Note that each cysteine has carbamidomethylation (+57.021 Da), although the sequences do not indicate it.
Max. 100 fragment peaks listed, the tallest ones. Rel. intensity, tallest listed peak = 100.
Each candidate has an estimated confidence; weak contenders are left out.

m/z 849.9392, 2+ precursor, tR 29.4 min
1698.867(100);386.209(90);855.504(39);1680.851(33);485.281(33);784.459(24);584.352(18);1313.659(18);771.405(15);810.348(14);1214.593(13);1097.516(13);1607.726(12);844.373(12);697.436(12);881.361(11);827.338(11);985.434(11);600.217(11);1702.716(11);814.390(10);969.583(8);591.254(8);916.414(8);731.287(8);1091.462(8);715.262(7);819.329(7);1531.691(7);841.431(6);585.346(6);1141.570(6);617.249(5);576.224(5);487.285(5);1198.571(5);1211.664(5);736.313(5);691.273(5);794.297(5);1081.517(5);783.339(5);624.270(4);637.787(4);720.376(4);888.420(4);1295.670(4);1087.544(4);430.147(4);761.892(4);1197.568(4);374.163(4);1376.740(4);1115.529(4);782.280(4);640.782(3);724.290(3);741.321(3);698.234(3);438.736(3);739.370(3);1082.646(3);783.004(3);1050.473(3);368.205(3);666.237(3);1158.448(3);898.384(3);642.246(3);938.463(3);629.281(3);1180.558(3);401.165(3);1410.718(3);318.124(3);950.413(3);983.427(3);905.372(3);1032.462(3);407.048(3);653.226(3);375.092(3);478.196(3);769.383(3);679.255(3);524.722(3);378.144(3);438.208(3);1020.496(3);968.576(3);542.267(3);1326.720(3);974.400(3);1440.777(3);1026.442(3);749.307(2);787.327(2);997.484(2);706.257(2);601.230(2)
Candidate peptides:
#1 SATNNENLASLVVPNR (0.99)
Mods: none
Theoretical neutral mass: 1697.8697 Da
Precursor error: -3.4 ppm
Explained intensity: 57%
Bond coverage: 12 of 15
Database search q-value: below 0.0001
Protein's organism: Periconia digitata
Neutral mass: 1697.864 Da
Order not fixed by the main ion series: S1-T3, N15-R16
What each peak is: {"b_4": 374.163, "y_3": 386.209, "y_4": 485.281, "y_5": 584.352, "b_6-NH3": 600.217, "b_6": 617.249, "y_6": 697.436, "y_13 2+": 720.376, "b_7": 731.287, "y_14-H2O 2+": 761.892, "y_7": 784.459, "b_8-NH3": 827.338, "prec-NH3 2+": 841.431, "b_8": 844.373, "y_8": 855.504, "b_9-NH3": 898.384, "y_9": 968.576, "b_10-NH3": 985.434, "y_10": 1082.646, "b_11-H2O": 1097.516, "b_11": 1115.529, "b_12-NH3": 1197.568, "b_12-NH3 isotope": 1198.571, "y_11": 1211.664, "b_12": 1214.593, "b_13-H2O": 1295.670, "b_13": 1313.659, "b_14": 1410.718, "prec": 1698.867}

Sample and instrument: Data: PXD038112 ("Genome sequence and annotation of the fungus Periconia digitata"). The analysed material came from Periconia digitata. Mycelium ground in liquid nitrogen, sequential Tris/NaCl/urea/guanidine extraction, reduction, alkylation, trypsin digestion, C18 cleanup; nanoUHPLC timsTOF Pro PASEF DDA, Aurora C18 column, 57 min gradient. Sample details: strain: Y3 (CNCM I-4278); material: mycelium. The protease here was trypsin. The data come from timsTOF Pro.